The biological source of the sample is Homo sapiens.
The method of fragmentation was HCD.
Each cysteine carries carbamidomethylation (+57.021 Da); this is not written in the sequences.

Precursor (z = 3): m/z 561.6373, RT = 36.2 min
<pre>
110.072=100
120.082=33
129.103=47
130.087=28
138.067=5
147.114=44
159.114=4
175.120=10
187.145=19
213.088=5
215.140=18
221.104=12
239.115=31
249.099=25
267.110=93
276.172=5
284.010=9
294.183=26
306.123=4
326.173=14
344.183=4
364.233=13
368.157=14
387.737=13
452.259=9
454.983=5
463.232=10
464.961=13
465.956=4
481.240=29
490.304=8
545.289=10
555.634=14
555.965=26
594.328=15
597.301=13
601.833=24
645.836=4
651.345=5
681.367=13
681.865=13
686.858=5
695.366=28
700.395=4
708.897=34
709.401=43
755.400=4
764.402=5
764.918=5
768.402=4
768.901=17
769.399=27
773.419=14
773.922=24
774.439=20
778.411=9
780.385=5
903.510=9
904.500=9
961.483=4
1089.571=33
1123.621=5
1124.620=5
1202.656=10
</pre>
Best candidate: HETLIGEEQRPVFK
ID confidence: almost certain
Mods: none
Calculated monoisotopic mass: 1681.8788 Da
Error: +6.7 ppm
Explained intensity: 85%
Backbone bonds with an ion: 12 of 13
Order taken from the database: Q9-R10
Peak annotations:
<pre>
110.072=100 [H immonium]
120.082=33 [F immonium]
129.103=47 [y(1)-H2O]
130.087=28 [y(1)-NH3]
138.067=5 [none]
147.114=44 [y(1)]
159.114=4 [none]
175.120=10 [none]
187.145=19 [internal TL-CO]
213.088=5 [none]
215.140=18 [internal TL]
221.104=12 [none]
239.115=31 [a(2)]
249.099=25 [b(2)-H2O]
267.110=93 [b(2)]
276.172=5 [y(2)-H2O]
284.010=9 [none]
294.183=26 [y(2)]
306.123=4 [none]
326.173=14 [b(6)++]
344.183=4 [internal ETL]
364.233=13 [none]
368.157=14 [b(3)]
387.737=13 [y(6)++]
452.259=9 [y(7)++]
454.983=5 [none]
463.232=10 [b(4)-H2O]
464.961=13 [none]
465.956=4 [none]
481.240=29 [b(4)]
490.304=8 [y(4)]
545.289=10 [y(9)++]
555.634=14 [precursor-H2O+++]
555.965=26 [precursor-NH3+++]
594.328=15 [b(5)]
597.301=13 [b(10)++]
601.833=24 [y(10)++]
645.836=4 [b(11)++]
651.345=5 [b(6)]
681.367=13 [none]
681.865=13 [none]
686.858=5 [b(12)-NH3++]
695.366=28 [b(12)++]
700.395=4 [y(12)-NH3++]
708.897=34 [y(12)++]
709.401=43 [y(12)++ isotope]
755.400=4 [none]
764.402=5 [y(13)-H2O++]
764.918=5 [y(13)-NH3++]
768.402=4 [none]
768.901=17 [b(13)++]
769.399=27 [b(13)++ isotope]
773.419=14 [y(13)++]
773.922=24 [y(13)++ isotope]
774.439=20 [none]
778.411=9 [none]
780.385=5 [b(7)]
903.510=9 [y(7)]
904.500=9 [none]
961.483=4 [none]
1089.571=33 [y(9)]
1123.621=5 [none]
1124.620=5 [none]
1202.656=10 [y(10)]
</pre>